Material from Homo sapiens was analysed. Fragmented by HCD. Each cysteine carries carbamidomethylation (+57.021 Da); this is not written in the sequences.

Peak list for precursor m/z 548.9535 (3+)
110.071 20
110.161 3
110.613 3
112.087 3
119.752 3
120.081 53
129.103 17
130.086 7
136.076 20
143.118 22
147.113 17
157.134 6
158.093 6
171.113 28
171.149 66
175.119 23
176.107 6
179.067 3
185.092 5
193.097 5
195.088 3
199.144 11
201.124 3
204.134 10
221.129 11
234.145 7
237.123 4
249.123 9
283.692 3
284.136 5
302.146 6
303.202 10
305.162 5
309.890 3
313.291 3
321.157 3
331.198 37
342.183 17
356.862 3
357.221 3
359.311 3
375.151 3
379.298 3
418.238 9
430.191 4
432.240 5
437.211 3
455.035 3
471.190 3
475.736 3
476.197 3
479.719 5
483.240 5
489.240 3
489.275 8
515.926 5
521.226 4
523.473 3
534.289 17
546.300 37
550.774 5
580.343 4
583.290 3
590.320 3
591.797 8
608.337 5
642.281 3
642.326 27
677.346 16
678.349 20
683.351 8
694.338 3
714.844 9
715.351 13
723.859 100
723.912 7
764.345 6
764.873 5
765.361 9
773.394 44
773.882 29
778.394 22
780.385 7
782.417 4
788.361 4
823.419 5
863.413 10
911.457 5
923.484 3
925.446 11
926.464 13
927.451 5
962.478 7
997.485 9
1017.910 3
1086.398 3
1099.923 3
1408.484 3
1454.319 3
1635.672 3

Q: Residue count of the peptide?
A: Its length is 15 residues.

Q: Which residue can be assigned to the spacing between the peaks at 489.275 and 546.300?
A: Spacing 57.025 -> glycine (G), residue mass 57.021.

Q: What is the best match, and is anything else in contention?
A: VVYTDREVHGAVGSR, probability 99%

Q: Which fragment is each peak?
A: immonium H at 110.071, immonium R-17 at 112.087, immonium Y at 136.076, int. AV-28 at 143.118, y1-17 at 158.093, int. AV at 171.113, a2 at 171.149, y1 at 175.119, int. HG at 195.088, b2 at 199.144, y3-17 at 302.146, y7^2 at 342.183, y4 at 418.238, y5 at 489.275, y14^3 at 515.926, y10^2 at 534.289, y6 at 546.300, y11-17^2 at 583.290, y11^2 at 591.797, y12^2 at 642.326, y7 at 683.351, y13-18^2 at 714.844, y13-17^2 at 715.351, y13^2 at 723.859, y14-17^2 at 764.873, y14^2 at 773.394, y8 at 782.417, b7 at 863.413, y9 at 911.457, b8 at 962.478